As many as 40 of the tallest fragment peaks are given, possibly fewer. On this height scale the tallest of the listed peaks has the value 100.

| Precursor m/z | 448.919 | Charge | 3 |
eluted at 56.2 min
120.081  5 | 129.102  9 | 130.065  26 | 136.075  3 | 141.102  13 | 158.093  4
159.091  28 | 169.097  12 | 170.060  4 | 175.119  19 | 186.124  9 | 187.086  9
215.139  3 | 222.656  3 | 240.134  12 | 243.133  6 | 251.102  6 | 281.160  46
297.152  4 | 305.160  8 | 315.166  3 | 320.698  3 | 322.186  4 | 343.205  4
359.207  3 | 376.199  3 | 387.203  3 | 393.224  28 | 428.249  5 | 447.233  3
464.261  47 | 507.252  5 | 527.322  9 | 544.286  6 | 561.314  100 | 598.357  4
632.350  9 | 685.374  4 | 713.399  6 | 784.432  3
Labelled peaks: 175.119: y1, 322.186: y2, 393.224: y3, 464.261: y4, 561.314: y5, 281.160: y5^2+, 632.350: y6, 186.124: b2, 315.166: b3, 428.249: b4, 527.322: b5, 713.399: b6, 784.432: b7, 305.160: y2-NH3, 376.199: y3-NH3, 447.233: y4-NH3, 544.286: y5-NH3, 169.097: b2-NH3, 297.152: b3-H2O, 215.139: int(EL-CO), 240.134: int(APA), 243.133: int(EL), 387.203: int(PAAF), 120.081: imm F, 159.091: imm W
Candidates, best first:
1. GKELVWAPAAFR - 99%
Mods: none
Molecular formula: C64H97N17O15
Matched intensity: 79%
Cleavages seen: 10 of 11
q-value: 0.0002
Source protein: Decaprenylphosphoryl-2-keto-beta-D-erythro-pentose reductase (dprE2, P9WGS9)
Organism: Mycobacterium tuberculosis
Neutral mass: 1343.735 Da

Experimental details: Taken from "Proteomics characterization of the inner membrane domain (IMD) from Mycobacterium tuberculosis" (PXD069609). Sample from Mycobacterium tuberculosis TBR27. Protease for the digest: trypsin. Acquisition was done on Q Exactive.